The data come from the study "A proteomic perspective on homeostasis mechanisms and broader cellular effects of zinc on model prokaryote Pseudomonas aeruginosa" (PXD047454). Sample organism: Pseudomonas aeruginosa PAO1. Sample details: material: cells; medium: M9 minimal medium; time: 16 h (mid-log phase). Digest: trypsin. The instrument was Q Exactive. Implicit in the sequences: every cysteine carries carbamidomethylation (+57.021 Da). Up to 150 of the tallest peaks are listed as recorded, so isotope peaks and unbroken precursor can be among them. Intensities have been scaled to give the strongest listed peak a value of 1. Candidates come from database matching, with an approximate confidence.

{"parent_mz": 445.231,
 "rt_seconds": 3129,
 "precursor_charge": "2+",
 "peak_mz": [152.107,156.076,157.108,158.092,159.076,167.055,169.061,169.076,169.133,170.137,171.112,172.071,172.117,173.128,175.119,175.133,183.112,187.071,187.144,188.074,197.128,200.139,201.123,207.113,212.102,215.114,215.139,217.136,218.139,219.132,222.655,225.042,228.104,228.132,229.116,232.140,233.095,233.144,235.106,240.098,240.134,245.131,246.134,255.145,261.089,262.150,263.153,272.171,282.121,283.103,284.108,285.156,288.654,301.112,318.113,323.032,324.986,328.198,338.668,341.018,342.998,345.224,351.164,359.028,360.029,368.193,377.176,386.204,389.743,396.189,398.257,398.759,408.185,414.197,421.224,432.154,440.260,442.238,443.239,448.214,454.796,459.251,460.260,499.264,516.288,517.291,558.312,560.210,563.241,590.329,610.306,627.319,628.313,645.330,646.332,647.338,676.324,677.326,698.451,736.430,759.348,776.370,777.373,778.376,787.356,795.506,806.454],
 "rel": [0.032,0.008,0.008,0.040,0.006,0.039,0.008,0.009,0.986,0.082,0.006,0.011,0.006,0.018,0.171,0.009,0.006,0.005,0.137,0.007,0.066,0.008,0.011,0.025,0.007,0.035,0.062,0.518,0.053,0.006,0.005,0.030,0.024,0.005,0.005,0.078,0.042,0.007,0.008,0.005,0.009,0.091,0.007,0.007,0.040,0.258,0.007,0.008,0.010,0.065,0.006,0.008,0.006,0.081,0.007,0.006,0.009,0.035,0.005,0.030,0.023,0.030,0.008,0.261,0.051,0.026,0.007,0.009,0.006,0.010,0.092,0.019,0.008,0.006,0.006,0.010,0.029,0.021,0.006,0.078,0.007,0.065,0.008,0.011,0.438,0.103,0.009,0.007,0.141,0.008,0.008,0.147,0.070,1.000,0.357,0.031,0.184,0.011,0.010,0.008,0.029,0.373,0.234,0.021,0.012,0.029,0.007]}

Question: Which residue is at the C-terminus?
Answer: That is arginine (R).

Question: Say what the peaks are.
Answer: y(1) = 175.119, y(2) = 232.140, y(3) = 345.224, y(5) = 516.288, y(6) = 645.330, y(7) = 776.370, b(2) = 245.131, y(1)-H2O = 157.108, y(1)-NH3 = 158.092, y(2)-NH3 = 215.114, y(3)-NH3 = 328.198, y(4)-NH3 = 442.238, y(5)-NH3 = 499.264, y(6)-H2O = 627.319, y(7)-NH3 = 759.348, a(2) = 217.136, internal-EG-CO = 159.076, internal-EG-H2O = 169.061, internal-LG = 171.112, internal-GN = 172.071, internal-EG = 187.071, internal-NL-CO = 200.139, internal-NL = 228.132, internal-ME-CO = 233.095, internal-ME = 261.089, internal-EGN-H2O = 283.103, internal-GNL = 285.156, internal-EGN = 301.112, internal-MEG = 318.113, internal-EGNL = 414.197, internal-MEGN = 432.154, a(2) isotope = 218.139, y(2) isotope = 233.144, b(2) isotope = 246.134, internal-EGN-H2O isotope = 284.108, y(4)-NH3 isotope = 443.239, y(5) isotope = 517.291, y(6) isotope = 646.332, y(6) 2nd isotope = 647.338

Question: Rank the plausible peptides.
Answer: LMEGNLGR
Match confidence: 0.99
Competing matches: n/a
Probably mixed in: LTLDADSR, 2+, precursor 445.73. Ions: b(2) = 215.139, y(2) = 262.150, y(3) = 377.176, y(4) = 448.214, y(5) = 563.241, y(6) = 676.324, y(7) = 777.373